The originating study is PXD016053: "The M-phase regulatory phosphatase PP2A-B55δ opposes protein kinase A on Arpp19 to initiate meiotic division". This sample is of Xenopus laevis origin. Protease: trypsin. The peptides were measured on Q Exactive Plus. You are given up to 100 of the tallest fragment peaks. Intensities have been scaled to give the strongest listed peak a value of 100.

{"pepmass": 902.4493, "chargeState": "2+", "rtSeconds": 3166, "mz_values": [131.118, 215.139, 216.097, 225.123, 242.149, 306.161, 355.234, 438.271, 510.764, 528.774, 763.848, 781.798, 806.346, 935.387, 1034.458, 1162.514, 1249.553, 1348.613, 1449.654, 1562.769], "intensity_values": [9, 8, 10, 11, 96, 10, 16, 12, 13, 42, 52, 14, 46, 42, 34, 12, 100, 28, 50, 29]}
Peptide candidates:
1. LQLTVSQVEGEANEMR (99%)
Elemental formula: C74H126N22O28S; Monoisotopic mass: 1802.8833 Da; Bonds covered: 9 of 15; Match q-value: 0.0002; Protein's organism: Xenopus laevis; Neutral mass: 1802.884 Da
Interpreted peaks: y2+ (306.16) | y7+ (806.35) | y8+ (935.39) | y9+ (1034.46) | y10+ (1162.51) | y11+ (1249.55) | y12+ (1348.61) | y13+ (1449.65) | b2+ (242.15) | b3+ (355.23) | b2-NH3+ (225.12) | b4-H2O+ (438.27) | int(LT) (215.14) | int(SQ) (216.10)